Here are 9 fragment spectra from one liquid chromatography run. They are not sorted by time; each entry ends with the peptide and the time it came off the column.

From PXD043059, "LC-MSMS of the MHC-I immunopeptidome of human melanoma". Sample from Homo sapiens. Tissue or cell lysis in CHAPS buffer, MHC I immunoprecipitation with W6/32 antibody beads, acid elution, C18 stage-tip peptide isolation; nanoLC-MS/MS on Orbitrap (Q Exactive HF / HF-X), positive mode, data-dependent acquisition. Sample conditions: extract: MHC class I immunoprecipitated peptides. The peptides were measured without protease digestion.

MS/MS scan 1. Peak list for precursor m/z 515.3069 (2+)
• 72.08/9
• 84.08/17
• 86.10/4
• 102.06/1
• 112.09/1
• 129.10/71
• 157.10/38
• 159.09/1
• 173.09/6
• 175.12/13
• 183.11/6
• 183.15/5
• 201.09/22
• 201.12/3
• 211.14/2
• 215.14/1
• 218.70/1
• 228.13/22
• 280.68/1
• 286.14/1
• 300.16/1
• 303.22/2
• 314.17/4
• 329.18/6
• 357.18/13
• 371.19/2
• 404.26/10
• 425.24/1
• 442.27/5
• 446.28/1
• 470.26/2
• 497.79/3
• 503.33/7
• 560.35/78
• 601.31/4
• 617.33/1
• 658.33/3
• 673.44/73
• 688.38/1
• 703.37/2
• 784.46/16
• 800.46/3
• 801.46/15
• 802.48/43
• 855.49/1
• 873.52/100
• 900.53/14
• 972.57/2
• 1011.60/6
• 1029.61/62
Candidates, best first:
1. GVAELGVTKR | firm, 99%
Fragment assignments:
  873.52 y8+
  560.35 y5+
  673.44 y6+
  129.10 a2+
  1029.61 precursor+
  802.48 y7+
  157.10 b2+
  228.13 b3+
  201.09 AE internal
  84.08 immonium K-NH3
  784.46 y7-H2O+
  357.18 b4+
  175.12 y1+
  404.26 y3+
  72.08 immonium V
  503.33 y4+
  173.09 AE-CO internal
  183.11 VT-H2O internal
  329.18 a4+
  442.27 a5+
  86.10 immonium L/I
  314.17 AEL internal
  201.12 VT internal
  303.22 y2+
  470.26 b5+
  102.06 immonium E
  855.49 b9+
  300.16 VAE internal
  112.09 immonium R-NH3
  280.68 y5++
tR = 35.7 min

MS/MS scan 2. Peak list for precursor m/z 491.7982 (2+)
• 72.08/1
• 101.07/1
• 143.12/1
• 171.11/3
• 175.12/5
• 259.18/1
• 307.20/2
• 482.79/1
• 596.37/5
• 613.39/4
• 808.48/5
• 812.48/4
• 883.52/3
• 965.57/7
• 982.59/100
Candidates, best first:
1. VAAQPGRKR | firm, 99%
Fragment assignments:
  982.59 precursor+
  596.37 y5-NH3+
  808.48 b8+
  175.12 y1+
  613.39 y5+
  812.48 y7+
  883.52 y8+
  171.11 b2+
  307.20 y5++
  72.08 immonium V
  143.12 a2+
  101.07 immonium Q
  482.79 precursor-H2O++
tR = 0.0 min

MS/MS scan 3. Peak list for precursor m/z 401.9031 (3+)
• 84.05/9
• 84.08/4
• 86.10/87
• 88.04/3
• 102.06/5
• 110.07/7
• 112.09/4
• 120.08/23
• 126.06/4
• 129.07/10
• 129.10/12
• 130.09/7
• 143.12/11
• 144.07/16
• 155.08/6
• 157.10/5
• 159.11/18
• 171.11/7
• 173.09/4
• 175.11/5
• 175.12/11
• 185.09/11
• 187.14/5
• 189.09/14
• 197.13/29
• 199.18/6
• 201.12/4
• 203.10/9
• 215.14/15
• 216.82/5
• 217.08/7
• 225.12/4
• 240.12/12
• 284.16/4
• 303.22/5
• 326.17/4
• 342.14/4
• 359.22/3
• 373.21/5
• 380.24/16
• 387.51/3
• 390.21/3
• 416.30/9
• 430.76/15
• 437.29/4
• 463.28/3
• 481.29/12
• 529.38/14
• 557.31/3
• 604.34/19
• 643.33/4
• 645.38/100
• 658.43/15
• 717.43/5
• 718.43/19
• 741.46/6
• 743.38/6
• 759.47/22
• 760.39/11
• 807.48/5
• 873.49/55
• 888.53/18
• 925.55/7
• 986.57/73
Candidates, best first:
1. EITTTEIIKR | firm, 99%
Fragment assignments:
  86.10 immonium L/I
  759.47 y6+
  380.24 y6++
  215.14 a2+
  658.43 y5+
  430.76 y7++
  529.38 y4+
  481.29 y8++
  175.12 y1+
  84.05 immonium E-H2O
  416.30 y3+
  741.46 y6-H2O+
  102.06 a1+
  303.22 y2+
  326.17 b3-H2O+
  84.08 immonium K-NH3
  112.09 immonium R-NH3
  225.12 b2-H2O+
tR = 46.1 min

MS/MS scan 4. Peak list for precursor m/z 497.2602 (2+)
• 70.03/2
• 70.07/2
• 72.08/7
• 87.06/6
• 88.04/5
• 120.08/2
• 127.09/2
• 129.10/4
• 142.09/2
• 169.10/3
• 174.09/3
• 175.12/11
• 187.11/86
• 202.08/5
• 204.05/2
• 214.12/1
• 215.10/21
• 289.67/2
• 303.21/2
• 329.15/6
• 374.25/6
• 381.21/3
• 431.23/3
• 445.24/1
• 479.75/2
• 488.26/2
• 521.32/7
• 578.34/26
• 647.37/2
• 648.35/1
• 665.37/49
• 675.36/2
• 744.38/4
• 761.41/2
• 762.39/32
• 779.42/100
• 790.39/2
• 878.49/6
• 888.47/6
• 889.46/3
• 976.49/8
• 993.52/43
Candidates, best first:
1. DVNSGFAKR | firm, 99%
Fragment assignments:
  779.42 y7+
  187.11 a2+
  665.37 y6+
  993.52 precursor+
  762.39 y7-NH3+
  578.34 y5+
  215.10 b2+
  175.12 y1+
  72.08 immonium V
  521.32 y4+
  878.49 y8+
  374.25 y3+
  329.15 b3+
  87.06 immonium N
  88.04 a1+
  202.08 NS internal
  381.21 y7-H2O++
  431.23 y8-NH3++
  174.09 NS-CO internal
  289.67 y5++
  761.41 y7-H2O+
  120.08 immonium F
  303.21 y2+
  488.26 precursor-H2O++
  647.37 y6-H2O+
  648.35 y6-NH3+
  214.12 VN internal
tR = 25.6 min

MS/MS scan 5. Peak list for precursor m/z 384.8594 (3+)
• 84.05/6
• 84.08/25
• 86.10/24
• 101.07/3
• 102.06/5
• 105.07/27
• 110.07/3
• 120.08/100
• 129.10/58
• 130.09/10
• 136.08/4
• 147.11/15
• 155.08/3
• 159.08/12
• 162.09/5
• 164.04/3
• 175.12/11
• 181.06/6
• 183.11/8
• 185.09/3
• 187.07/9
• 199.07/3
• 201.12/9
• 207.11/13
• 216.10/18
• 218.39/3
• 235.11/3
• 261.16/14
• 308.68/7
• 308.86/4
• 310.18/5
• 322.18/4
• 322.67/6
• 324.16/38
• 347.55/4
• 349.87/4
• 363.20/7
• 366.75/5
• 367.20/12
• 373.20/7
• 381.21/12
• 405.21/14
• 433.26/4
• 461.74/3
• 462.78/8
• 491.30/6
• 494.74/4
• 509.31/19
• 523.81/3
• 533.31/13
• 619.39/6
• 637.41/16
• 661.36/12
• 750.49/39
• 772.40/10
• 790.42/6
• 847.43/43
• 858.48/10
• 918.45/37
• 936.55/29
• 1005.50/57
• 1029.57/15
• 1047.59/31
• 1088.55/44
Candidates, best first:
1. FSAGEQKTER | firm, 99%
Fragment assignments:
  120.08 immonium F
  1005.50 y9+
  847.43 y7+
  918.45 y8+
  84.08 immonium K-NH3
  216.10 SAG internal
  405.21 y3+
  533.31 y4+
  207.11 a2+
  661.36 y5+
  175.12 y1+
  772.40 y6-H2O+
  322.67 y5-NH3++
  84.05 immonium E-H2O
  102.06 immonium E
  322.18 y5-H2O++
  494.74 y9-NH3++
  235.11 b2+
  101.07 immonium Q
tR = 18.4 min

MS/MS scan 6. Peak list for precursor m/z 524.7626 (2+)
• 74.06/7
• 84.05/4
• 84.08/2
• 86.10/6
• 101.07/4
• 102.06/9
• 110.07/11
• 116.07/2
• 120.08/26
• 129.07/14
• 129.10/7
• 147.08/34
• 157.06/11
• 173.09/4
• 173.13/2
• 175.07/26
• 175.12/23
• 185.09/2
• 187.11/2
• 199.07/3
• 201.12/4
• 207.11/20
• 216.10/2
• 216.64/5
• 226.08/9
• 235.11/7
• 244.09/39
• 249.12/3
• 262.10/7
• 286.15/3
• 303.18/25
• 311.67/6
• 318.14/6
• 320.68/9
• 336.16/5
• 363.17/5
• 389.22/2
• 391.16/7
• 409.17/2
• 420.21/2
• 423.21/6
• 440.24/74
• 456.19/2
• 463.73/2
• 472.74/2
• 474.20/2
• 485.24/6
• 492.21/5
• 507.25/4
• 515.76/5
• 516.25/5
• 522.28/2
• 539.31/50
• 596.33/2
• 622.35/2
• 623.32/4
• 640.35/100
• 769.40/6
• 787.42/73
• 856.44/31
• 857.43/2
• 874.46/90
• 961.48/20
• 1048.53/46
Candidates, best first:
1. SSSFTVHQR | firm, 99%
Fragment assignments:
  640.35 y5+
  874.46 y7+
  440.24 y3+
  787.42 y6+
  539.31 y4+
  244.09 b3-H2O+
  147.08 a2+
  856.44 y7-H2O+
  120.08 immonium F
  175.07 b2+
  303.18 y2+
  175.12 y1+
  207.11 SF-CO internal
  110.07 immonium H
  157.06 b2-H2O+
  320.68 y5++
  262.10 b3+
  74.06 immonium T
  391.16 b4-H2O+
  235.11 SF internal
  318.14 SFT-H2O internal
  423.21 y3-NH3+
  311.67 y5-H2O++
  516.25 precursor-NH3++
  492.21 b5-H2O+
  336.16 SFT internal
  515.76 precursor-H2O++
  201.12 TV internal
  84.05 immonium Q-NH3
  623.32 y5-NH3+
  101.07 immonium Q
  286.15 y2-NH3+
  249.12 FT internal
  857.43 y7-NH3+
  173.13 TV-CO internal
  522.28 y4-NH3+
  409.17 b4+
  622.35 y5-H2O+
tR = 24.1 min

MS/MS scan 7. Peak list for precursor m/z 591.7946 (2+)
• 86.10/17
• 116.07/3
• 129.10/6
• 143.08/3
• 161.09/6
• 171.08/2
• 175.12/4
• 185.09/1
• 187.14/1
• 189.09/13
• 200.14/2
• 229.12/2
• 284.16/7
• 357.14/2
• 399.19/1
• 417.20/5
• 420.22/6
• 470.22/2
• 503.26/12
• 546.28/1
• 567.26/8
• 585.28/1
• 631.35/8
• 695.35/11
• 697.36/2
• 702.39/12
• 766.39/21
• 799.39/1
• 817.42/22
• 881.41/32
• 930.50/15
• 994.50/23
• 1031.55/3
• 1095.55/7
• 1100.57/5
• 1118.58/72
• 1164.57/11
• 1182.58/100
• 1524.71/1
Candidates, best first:
1. STIDAKM[+15.9949]ASSR | firm, 99%
Fragment assignments:
  1182.58 precursor+
  881.41 y8+
  994.50 y9+
  817.42 y8-CH4SO+
  766.39 y7+
  86.10 immonium L/I
  930.50 y9-CH4SO+
  189.09 b2+
  503.26 y5-CH4SO+
  702.39 y7-CH4SO+
  695.35 y6+
  631.35 y6-CH4SO+
  567.26 y5+
  1095.55 y10+
  284.16 b3-H2O+
  420.22 y4+
  161.09 a2+
  417.20 b4+
  175.12 y1+
  1031.55 y10-CH4SO+
  171.08 b2-H2O+
  470.22 b5-H2O+
  399.19 b4-H2O+
tR = 18.2 min

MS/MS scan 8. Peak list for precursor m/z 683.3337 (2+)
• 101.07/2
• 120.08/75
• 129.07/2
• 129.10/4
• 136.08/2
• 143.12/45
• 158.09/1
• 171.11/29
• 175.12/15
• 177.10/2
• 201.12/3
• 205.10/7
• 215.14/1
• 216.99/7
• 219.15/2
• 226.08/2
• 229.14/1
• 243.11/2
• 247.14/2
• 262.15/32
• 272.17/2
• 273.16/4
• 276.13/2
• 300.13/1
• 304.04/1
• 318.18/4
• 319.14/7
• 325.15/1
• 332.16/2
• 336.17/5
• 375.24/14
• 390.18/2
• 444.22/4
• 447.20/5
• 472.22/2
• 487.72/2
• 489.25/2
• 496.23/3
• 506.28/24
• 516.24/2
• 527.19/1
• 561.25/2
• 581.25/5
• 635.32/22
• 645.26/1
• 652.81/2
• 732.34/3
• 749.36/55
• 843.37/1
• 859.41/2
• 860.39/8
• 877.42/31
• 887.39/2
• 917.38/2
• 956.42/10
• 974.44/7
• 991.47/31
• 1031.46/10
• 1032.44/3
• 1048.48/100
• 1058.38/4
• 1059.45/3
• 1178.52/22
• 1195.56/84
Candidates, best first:
1. AVFGNQNEMISR | firm, 99%
Fragment assignments:
  1048.48 y9+
  1195.56 y10+
  120.08 immonium F
  749.36 y6+
  143.12 a2+
  262.15 y2+
  991.47 y8+
  877.42 y7+
  171.11 b2+
  506.28 y4+
  635.32 y5+
  1178.52 y10-NH3+
  175.12 y1+
  375.24 y3+
  1031.46 y9-NH3+
  860.39 b8+
  205.10 FG internal
  974.44 y8-NH3+
  319.14 FGN internal
  447.20 FGNQ internal
  318.18 b3+
  201.12 IS internal
  732.34 y6-NH3+
  496.23 y8++
  219.15 VF-CO internal
  487.72 y8-NH3++
  243.11 NQ internal
  472.22 b5-NH3+
  489.25 b5+
  177.10 FG-CO internal
  859.41 y7-H2O+
  516.24 y9-NH3++
  247.14 VF internal
  101.07 immonium Q
  843.37 b8-NH3+
  158.09 y1-NH3+
  300.13 GNQ internal
tR = 53.5 min

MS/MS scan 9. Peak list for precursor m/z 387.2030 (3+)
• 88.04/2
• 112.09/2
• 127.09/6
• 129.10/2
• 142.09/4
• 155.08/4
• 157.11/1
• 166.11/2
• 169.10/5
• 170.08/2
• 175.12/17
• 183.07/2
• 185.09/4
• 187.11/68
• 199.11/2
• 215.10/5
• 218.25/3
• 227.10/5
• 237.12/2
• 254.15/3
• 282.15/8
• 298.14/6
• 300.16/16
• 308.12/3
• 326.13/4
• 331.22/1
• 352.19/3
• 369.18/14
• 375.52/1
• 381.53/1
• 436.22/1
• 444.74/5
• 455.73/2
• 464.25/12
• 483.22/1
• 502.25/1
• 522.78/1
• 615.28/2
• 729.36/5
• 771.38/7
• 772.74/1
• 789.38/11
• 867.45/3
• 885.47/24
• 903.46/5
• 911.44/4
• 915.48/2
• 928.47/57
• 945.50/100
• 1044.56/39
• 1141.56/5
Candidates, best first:
1. DVGGQRSERR | good, 95%
Fragment assignments:
  945.50 y8+
  187.11 a2+
  928.47 y8-NH3+
  1044.56 y9+
  175.12 y1+
  464.25 y8-H2O++
  444.74 y7++
  215.10 b2+
  112.09 immonium R-NH3
  88.04 a1+
  166.11 y2++
  522.78 y9++
  436.22 y7-NH3++
  157.11 y1-H2O+
  381.53 precursor-NH3+++
  331.22 y2+
tR = 10.5 min